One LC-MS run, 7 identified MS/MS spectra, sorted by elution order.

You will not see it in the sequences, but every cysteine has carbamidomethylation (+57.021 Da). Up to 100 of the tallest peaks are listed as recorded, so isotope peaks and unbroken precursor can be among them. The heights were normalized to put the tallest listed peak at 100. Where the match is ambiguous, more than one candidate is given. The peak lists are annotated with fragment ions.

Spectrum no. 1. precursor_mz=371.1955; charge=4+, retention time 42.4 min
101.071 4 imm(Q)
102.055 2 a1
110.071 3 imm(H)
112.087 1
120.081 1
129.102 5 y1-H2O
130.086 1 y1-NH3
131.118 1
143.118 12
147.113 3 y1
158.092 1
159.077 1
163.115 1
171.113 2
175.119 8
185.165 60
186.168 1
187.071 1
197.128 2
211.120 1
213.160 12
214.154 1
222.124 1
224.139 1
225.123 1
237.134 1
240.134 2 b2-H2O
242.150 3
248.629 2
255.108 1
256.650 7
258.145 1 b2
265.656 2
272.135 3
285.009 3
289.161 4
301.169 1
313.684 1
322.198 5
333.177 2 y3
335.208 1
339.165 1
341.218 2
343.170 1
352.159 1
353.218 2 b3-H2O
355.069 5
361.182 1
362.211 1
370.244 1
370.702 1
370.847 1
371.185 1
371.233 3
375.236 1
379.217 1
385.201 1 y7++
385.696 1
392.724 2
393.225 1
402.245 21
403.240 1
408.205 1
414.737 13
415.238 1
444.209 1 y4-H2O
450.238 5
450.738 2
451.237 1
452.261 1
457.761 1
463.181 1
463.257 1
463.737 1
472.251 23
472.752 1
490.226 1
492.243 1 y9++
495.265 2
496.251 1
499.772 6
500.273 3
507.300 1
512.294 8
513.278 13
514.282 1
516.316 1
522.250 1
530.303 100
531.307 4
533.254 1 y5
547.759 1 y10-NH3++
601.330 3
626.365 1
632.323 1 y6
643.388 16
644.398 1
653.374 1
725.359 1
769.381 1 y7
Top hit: EKLQDVHVAEGEK
Estimated confidence: 90%
Close rivals: n/a
Explained intensity: 7%; Bonds covered: 7 of 12; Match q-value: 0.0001; Measured neutral mass: 1480.753 Da

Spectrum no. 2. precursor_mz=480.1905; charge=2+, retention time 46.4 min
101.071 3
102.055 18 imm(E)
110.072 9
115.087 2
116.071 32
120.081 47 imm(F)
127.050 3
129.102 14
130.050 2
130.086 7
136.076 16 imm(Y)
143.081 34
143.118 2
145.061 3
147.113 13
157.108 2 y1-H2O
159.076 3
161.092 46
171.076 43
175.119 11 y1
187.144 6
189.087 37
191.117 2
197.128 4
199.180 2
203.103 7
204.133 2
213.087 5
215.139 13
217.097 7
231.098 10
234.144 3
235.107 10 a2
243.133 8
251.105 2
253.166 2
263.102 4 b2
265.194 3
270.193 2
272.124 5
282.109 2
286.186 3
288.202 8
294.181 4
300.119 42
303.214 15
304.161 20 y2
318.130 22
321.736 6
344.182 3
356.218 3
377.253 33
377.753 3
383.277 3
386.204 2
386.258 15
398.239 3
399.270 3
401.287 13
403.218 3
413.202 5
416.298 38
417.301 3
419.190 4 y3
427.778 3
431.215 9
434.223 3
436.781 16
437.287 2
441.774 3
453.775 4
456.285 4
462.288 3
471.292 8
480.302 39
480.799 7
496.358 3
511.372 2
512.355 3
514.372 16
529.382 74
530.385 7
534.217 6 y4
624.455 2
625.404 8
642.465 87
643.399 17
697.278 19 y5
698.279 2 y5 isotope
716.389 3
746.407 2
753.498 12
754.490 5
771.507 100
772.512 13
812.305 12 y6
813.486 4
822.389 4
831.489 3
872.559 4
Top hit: FDYDDER
Estimated confidence: 90%
Close rivals: n/a
Explained intensity: 14%; Bonds covered: 6 of 6; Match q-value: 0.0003; Measured neutral mass: 958.366 Da

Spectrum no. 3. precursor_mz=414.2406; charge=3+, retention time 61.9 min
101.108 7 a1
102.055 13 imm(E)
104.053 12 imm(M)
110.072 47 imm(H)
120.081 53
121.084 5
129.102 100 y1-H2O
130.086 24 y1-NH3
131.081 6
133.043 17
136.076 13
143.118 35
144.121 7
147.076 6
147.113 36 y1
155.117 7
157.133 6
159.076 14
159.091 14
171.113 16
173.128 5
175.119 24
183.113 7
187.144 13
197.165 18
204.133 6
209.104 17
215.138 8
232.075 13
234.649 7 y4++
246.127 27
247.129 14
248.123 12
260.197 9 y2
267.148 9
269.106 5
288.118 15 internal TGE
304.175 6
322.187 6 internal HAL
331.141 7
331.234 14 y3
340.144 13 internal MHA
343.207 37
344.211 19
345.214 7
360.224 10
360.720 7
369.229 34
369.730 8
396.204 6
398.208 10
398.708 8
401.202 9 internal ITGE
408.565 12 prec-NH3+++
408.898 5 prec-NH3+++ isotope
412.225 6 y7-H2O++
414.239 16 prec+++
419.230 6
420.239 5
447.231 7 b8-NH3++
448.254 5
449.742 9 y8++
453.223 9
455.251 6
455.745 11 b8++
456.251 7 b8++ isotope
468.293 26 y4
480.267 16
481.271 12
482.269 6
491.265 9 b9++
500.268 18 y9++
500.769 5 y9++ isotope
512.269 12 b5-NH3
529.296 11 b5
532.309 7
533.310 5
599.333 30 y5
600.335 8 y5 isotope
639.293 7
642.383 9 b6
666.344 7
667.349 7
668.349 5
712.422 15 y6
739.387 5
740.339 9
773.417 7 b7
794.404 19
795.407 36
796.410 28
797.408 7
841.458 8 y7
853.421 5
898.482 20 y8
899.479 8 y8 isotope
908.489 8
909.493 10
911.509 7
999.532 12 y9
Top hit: KITGEIMHALK
Estimated confidence: 99%
Close rivals: n/a
Explained intensity: 43%; Bonds covered: 9 of 10; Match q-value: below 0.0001; Measured neutral mass: 1239.700 Da
Likely interfering peptide: VACIGAWHPAR (3+, m/z 413.21): 171.113 [b2] | 175.119 [y1] | 331.141 [b3] | 343.207 [y3] | 480.267 [y4] | 666.344 [y5] | 794.404 [y7]

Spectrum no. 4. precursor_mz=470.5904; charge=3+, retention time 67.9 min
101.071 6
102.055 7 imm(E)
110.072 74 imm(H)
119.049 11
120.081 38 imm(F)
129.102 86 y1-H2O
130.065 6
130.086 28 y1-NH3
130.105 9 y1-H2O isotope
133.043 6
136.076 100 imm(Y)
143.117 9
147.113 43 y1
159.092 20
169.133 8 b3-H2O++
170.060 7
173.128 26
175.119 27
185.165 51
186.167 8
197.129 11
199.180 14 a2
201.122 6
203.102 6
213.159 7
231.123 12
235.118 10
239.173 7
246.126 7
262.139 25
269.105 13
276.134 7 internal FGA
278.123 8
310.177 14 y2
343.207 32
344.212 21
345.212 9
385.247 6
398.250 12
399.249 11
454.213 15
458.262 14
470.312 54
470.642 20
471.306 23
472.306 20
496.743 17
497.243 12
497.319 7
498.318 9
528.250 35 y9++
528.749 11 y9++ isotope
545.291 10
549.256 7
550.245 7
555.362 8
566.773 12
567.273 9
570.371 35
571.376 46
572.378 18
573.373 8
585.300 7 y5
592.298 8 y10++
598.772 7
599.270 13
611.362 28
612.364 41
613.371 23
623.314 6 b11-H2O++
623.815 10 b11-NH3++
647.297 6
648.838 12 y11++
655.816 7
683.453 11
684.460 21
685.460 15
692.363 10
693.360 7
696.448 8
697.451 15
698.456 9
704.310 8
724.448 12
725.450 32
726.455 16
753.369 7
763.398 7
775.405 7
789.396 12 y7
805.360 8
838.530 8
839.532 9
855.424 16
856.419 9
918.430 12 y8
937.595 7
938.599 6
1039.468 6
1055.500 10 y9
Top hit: ILKHEGFGAFYK
Estimated confidence: 99%
Close rivals: n/a
Explained intensity: 33%; Bonds covered: 8 of 11; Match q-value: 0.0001; Measured neutral mass: 1408.749 Da
Likely interfering peptide: RLQVNILVKPAR (3+, m/z 469.64): 175.119 [y1] | 343.207 [y3] | 398.250 [b3] | 471.306 [y4] | 497.319 [b4] | 570.371 [y5] | 611.362 [b5] | 683.453 [y6] | 724.448 [b6]

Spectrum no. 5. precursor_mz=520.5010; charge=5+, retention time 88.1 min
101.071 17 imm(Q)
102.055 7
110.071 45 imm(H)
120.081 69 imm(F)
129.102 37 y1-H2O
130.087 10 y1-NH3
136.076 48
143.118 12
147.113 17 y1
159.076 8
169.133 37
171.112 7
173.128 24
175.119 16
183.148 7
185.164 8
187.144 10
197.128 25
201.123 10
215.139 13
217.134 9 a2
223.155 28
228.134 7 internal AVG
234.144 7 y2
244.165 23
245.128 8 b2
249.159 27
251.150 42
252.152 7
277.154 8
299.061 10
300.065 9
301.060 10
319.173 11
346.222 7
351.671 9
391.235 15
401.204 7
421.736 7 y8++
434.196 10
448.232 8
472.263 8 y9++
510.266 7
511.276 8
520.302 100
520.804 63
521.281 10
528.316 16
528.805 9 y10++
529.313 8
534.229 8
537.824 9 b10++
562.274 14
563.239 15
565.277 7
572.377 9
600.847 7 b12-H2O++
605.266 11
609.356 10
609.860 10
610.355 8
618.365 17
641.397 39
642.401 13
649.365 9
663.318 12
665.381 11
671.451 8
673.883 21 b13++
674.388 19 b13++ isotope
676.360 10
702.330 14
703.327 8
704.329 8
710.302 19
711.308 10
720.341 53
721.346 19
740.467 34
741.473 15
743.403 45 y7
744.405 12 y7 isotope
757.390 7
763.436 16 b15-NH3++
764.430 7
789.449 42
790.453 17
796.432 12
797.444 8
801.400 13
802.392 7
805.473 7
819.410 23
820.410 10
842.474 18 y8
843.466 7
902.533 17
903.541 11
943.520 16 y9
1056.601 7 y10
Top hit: FPAIHKPIAVGSQPVLTVGTTHISK
Estimated confidence: 99%
Close rivals: n/a
Explained intensity: 25%; Bonds covered: 9 of 24; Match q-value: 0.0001; Measured neutral mass: 2597.469 Da

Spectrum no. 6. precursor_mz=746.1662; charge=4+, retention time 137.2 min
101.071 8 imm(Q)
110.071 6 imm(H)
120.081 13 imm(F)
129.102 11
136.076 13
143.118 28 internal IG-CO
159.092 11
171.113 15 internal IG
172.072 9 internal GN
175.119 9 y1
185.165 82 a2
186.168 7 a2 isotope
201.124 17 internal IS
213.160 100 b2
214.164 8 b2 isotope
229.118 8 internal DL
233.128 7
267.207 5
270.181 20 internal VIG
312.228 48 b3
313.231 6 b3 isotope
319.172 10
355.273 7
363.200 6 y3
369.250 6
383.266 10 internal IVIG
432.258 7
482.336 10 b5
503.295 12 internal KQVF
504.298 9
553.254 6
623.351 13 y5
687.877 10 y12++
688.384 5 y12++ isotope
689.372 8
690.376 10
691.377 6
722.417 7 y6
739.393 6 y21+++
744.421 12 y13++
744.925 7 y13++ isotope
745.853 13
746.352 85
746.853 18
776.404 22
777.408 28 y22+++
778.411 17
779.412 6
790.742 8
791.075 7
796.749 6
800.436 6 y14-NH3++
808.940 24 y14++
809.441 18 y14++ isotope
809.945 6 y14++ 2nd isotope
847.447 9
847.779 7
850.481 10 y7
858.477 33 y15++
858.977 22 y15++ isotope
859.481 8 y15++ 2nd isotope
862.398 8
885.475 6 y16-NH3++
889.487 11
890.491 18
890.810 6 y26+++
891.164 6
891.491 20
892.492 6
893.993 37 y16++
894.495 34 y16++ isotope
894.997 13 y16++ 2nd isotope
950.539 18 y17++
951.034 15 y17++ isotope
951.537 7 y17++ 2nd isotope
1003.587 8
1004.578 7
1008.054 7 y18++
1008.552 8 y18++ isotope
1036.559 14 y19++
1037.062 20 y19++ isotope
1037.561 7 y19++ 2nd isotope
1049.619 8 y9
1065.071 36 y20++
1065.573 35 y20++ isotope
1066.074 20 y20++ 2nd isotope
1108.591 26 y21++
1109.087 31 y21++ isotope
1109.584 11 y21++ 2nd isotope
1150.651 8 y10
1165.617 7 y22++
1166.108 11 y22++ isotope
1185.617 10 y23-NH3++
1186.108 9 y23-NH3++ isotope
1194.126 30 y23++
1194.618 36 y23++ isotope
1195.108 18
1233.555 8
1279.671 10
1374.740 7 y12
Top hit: VIVIGIGNSGGDLAVEISHTAKQVFLSTR
Estimated confidence: 99%
Close rivals: n/a
Explained intensity: 72%; Bonds covered: 22 of 28; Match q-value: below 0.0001; Measured neutral mass: 2980.636 Da

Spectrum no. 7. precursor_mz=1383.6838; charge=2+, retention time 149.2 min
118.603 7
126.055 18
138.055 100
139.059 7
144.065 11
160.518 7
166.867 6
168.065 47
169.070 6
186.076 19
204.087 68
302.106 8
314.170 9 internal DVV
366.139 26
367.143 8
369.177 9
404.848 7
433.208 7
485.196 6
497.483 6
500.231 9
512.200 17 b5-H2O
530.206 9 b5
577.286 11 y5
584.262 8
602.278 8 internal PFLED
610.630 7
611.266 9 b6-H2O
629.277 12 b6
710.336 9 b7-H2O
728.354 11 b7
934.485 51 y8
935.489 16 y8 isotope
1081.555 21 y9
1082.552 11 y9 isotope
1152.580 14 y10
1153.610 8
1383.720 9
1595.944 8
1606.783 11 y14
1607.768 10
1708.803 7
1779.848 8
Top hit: EDGIDVVIFATGYSFAFPFLEDSVK
Estimated confidence: 90%
Close rivals: n/a
Explained intensity: 33%; Bonds covered: 8 of 24; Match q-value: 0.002; Measured neutral mass: 2765.353 Da

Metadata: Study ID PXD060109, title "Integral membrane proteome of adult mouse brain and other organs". Sample species: Mus musculus. Membrane preparations extracted with 100 mM Na2CO3 pH 11, pellets solubilized in ComplexioLyte91, short SDS-PAGE, in-gel tryptic digestion; nanoLC C18 reversed-phase, LTQ Orbitrap XL (also Q Exactive HF-X), label-free quantification. The digesting enzyme was trypsin.